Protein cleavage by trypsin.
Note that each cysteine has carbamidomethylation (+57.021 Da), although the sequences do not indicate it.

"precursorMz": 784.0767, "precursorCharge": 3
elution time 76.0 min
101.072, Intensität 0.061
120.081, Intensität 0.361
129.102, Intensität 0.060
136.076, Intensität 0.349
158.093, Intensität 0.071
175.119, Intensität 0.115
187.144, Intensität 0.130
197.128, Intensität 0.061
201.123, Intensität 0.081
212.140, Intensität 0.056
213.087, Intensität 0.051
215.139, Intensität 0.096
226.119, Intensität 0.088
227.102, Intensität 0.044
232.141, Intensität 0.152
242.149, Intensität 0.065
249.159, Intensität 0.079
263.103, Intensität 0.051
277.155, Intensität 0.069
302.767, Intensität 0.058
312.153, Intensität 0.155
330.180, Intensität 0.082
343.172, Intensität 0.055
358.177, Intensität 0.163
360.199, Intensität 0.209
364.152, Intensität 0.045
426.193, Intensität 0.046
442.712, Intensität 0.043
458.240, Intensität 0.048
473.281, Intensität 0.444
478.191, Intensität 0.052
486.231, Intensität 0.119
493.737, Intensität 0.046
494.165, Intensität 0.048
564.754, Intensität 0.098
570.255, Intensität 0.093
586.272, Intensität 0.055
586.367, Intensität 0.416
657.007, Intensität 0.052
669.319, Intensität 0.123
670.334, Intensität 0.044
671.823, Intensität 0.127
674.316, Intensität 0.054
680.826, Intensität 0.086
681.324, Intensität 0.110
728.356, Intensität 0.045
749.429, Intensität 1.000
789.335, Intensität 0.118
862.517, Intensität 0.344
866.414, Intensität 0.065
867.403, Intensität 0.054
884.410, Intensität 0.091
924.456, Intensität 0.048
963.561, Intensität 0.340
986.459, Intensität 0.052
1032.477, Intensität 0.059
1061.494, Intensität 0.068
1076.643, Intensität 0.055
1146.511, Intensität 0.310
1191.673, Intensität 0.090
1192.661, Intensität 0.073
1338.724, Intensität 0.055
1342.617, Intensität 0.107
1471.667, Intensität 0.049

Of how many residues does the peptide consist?
A total of 21 residues.

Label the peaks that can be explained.
ion	m/z
a2	101.072
immonium F	120.081
immonium Y	136.076
y1-NH3	158.093
y1	175.119
int. IT-CO	187.144
int. IT-H2O	197.128
int. PD	213.087
int. IT	215.139
b3	226.119
y2	232.141
int. LQ	242.149
int. IY-CO	249.159
int. FD	263.103
int. IY	277.155
int. PDV	312.153
y3-NH3	343.172
int. PPY	358.177
y3	360.199
int. TFD	364.152
a5	458.240
y4	473.281
int. NTFD	478.191
b5	486.231
int. PPYPD	570.255
y5	586.367
int. PPYPDV	669.319
int. PDVNTF	674.316
y6	749.429
y7	862.517
y8	963.561
y9	1076.643
y10	1191.673
b14-NH3	1471.667

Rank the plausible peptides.
GAPPYPDVNTFDITIYLLQGR, probability 0.99

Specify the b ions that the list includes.
b3 and b5.

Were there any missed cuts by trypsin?
Missed sites: 0.

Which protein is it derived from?
Hepatocyte growth factor receptor (Met, P16056, Mus musculus), residues 1278 to 1298 (not unique: other genes encoding it, 1).

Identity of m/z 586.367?
The peak at m/z 586.367 is assigned to y5, which represents the last 5 residues (LLQGR), charge 1+.